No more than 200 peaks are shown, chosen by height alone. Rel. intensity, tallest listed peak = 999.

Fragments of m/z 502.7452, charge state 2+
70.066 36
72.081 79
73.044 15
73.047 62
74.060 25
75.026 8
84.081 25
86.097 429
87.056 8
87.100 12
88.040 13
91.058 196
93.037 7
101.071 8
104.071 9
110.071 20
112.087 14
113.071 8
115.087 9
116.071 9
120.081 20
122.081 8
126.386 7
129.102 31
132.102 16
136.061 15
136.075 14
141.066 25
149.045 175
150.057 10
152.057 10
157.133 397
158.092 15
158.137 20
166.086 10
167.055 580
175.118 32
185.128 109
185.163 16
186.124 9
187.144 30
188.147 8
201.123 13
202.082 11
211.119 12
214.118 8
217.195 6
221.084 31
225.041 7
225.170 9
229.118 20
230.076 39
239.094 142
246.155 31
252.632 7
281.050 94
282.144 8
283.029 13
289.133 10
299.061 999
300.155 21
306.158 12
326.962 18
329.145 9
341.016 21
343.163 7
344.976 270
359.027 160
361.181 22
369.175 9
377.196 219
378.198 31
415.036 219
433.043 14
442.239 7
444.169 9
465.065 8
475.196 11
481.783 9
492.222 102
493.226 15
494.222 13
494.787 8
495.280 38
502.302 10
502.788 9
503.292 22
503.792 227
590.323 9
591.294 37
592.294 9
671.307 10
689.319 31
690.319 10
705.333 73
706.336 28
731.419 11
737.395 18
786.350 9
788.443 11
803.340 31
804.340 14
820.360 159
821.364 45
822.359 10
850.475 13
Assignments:
mz,ion
72.081,imm. V
86.097,imm. L/I
87.056,imm. N
87.100,imm. L/I M+1
88.040,imm. D
112.087,imm. R-NH3
150.057,y1
157.133,a2
158.137,a2 M+1
185.128,b2
282.144,b3-H2O
289.133,y2-NH3
300.155,b3
306.158,y2
329.145,DNV internal
343.163,LDN internal
377.196,y3
378.198,y3 M+1
442.239,VDAR internal
444.169,DNVD internal
475.196,y4-NH3
492.222,y4
493.226,y4 M+1
591.294,y5
592.294,y5 M+1
705.333,y6
706.336,y6 M+1
803.340,y7-NH3
804.340,y7-NH3 M+1
820.360,y7
821.364,y7 M+1
Best hit: ALDNVDARM (confidence 99%)
Modifications: none; Mass error: +0.2 ppm; Explained intensity: 32%; Bonds covered: 7 of 8; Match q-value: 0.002; From protein: Ubiquitin-like modifier-activating enzyme 1 (UBA1, P22314); Location: 574-582; Measured neutral mass: 1003.476 Da

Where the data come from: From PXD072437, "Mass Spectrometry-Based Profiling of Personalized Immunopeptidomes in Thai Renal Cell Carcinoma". Origin (species): Homo sapiens. Immunopeptidomes of renal cell carcinoma tumours from 13 patients were profiled to find tumour-specific HLA class I ligands and neoantigens. Patient exome sequencing gave personalised protein databases. Peptides were identified by database search and de novo sequencing, and each tumour's peptides were fractionated and run as a fraction series. Experimental condition: material: kidney tumour tissue; clinical group: renal cell carcinoma; extract: HLA class I immunopeptides (W6/32 immunoprecipitation); fraction: 1. Data were acquired on peptides that had not been treated with a protease. MS instrument: Q Exactive HF.